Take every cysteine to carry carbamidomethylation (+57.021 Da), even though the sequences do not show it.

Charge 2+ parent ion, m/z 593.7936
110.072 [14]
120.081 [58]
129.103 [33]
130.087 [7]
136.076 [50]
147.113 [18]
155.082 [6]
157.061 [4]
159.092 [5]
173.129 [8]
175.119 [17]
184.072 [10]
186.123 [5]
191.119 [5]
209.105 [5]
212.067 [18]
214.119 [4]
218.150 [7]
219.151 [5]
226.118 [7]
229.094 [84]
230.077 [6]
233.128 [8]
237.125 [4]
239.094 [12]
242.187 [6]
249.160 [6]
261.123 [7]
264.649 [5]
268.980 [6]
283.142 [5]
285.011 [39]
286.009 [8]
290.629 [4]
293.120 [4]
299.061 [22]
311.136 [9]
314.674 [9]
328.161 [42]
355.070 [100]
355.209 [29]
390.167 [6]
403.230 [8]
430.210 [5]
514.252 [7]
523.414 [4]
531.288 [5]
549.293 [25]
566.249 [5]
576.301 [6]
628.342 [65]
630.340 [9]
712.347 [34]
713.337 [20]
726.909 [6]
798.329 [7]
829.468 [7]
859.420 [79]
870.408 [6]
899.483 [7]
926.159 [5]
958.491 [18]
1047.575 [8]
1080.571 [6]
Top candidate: NNVFYGHHAK (very high)
Mods: none
Elemental formula: C54H75N17O14
Theoretical neutral mass: 1185.5679 Da
Mass error: +4.0 ppm
Backbone bonds with an ion: 7 of 9
Species: Homo sapiens
Stretches of unproven order: G6-H7
Peak identities: [(110.072, "immonium H"), (120.081, "immonium F"), (129.103, "y1-H2O"), (130.087, "y1-NH3"), (136.076, "immonium Y"), (147.113, "y1"), (186.123, "int NV-CO"), (209.105, "int HA"), (212.067, "b2-NH3"), (214.119, "int NV"), (218.150, "y2"), (229.094, "b2"), (311.136, "b3-NH3"), (328.161, "b3"), (355.209, "y3"), (430.210, "y7^2+"), (549.293, "y5"), (712.347, "y6"), (859.420, "y7"), (958.491, "y8")]

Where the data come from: The sample material stems from Homo sapiens. Fragmented by HCD.